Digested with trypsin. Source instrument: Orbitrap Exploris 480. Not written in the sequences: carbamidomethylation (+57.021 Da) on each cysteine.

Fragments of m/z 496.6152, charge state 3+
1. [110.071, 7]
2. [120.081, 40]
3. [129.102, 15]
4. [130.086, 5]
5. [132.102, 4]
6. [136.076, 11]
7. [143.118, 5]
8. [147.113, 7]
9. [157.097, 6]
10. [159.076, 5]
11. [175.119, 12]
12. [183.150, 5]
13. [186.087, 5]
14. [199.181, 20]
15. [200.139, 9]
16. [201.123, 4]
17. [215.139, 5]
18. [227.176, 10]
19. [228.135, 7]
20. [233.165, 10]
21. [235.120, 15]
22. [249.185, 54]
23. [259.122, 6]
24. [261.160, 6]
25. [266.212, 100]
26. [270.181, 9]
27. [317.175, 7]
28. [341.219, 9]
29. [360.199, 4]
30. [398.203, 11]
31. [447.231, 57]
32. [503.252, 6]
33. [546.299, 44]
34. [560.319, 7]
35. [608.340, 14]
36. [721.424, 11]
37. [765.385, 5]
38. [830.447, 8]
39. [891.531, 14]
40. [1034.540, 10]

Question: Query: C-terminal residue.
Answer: It is arginine (R).

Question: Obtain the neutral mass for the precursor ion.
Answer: Subtract 1.00728 from the m/z and multiply the result by 3: 1486.824 Da.

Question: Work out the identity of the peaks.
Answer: 175.12 is y1; 360.20 is y3; 447.23 is y4; 546.30 is y5; 830.45 is y8; 1034.54 is y10; 227.18 is b2; 341.22 is b3; 199.18 is a2; 120.08 is F immonium

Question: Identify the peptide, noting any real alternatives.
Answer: LINIGFGNIVSANR (near certain, 99%)

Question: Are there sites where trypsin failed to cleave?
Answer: Missed cleavages: none.

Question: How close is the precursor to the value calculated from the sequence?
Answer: The theoretical value, m/z 496.6158, yields a relative error of -1.2 ppm.